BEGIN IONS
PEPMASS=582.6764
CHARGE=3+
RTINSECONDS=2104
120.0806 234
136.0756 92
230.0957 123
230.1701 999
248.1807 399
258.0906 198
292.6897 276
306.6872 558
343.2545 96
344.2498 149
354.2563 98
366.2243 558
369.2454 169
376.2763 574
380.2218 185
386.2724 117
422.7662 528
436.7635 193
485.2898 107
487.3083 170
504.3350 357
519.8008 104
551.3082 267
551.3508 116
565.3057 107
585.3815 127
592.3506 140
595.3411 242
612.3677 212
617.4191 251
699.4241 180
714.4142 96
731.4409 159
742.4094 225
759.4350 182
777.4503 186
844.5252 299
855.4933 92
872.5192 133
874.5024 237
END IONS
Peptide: (tmt)-RPEFLPC(cam)LQK(tmt) (0.99)
Error: +0.6 ppm
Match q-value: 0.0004
Protein: Lanosterol synthase (Lss, P48450)
Position in protein: 405-414
Marked peaks:
230.1701  whole tag
376.2763  y1
306.6872  b3^2
504.3350  y2
844.5252  a5
617.4191  y3
595.3411  b3-NH3
874.5024  y5
120.0806  imm(F)
742.4094  b4-NH3
612.3677  b3
258.0906  internal-PC(cam)
436.7635  b5^2
777.4503  y4
380.2218  b4^2
759.4350  b4
487.3083  y2-NH3
731.4409  a4
872.5192  b5
230.0957  internal-PC(cam)-CO
386.2724  b1
485.2898  b6^2
565.3057  b7^2
855.4933  b5-NH3

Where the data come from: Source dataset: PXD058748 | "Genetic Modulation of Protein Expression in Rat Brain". Material from Rattus norvegicus was analysed. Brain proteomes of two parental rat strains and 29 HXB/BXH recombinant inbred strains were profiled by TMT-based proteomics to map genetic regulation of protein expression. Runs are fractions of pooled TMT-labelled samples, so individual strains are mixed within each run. Experimental condition: material: whole brain. Enzymatic digestion was performed using trypsin. These are HCD spectra acquired on Orbitrap Fusion.